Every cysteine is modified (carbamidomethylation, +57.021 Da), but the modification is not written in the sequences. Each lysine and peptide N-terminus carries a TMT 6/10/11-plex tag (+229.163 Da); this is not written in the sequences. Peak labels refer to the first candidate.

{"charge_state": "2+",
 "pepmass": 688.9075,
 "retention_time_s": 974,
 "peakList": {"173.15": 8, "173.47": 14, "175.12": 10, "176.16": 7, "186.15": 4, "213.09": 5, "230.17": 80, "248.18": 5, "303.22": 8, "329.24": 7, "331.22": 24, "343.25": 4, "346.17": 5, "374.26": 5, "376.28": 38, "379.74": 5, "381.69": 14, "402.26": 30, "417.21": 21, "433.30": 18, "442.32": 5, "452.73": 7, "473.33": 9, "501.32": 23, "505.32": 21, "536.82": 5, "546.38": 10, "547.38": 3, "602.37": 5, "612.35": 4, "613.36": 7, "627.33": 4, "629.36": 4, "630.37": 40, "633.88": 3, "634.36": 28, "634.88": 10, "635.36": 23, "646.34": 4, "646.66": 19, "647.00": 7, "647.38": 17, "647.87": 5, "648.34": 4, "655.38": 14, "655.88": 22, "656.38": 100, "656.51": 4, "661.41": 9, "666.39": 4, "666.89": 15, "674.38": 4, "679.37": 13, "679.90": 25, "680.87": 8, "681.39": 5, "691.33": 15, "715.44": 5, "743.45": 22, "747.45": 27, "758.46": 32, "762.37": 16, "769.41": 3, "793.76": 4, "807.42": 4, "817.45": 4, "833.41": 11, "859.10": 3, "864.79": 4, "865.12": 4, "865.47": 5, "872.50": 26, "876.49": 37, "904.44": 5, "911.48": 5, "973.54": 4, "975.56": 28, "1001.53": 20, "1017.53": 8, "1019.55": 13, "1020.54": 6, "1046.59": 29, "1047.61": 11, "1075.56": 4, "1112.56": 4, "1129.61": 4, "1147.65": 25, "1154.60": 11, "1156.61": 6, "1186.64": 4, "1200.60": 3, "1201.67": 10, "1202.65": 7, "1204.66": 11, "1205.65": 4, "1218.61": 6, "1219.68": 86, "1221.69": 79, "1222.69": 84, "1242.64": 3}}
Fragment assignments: 376.28 y1 +K; 505.32 y2 +E; 634.36 y3 +E; 747.45 y4 +I; 876.49 y5 +E; 975.56 y6 +V; 1046.59 y7 +A; 331.22 b1 +T; 402.26 b2 +A; 501.32 b3 +V; 630.37 b4 +E; 743.45 b5 +I; 872.50 b6 +E; 1001.53 b7 +E; 612.35 b4-H2O; 303.22 a1; 374.26 a2; 473.33 a3; 602.37 a4; 973.54 a7; 679.90 precursor-H2O^2; 230.17 cleaved tag
Ranking:
#1 TAVEIEEK, probability 99%
Modifications: only the fixed ones
Calculated monoisotopic mass: 1375.7964 Da
Explained intensity: 36%
Stretches of unproven order: none

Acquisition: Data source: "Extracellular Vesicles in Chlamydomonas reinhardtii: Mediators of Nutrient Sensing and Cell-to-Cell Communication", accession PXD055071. In terms of species, the sample is from Chlamydomonas reinhardtii. Recorded for this sample: material: extracellular vesicles from culture medium. The digesting enzyme was trypsin. Peptides were fragmented with HCD and the spectra were recorded on Orbitrap Fusion.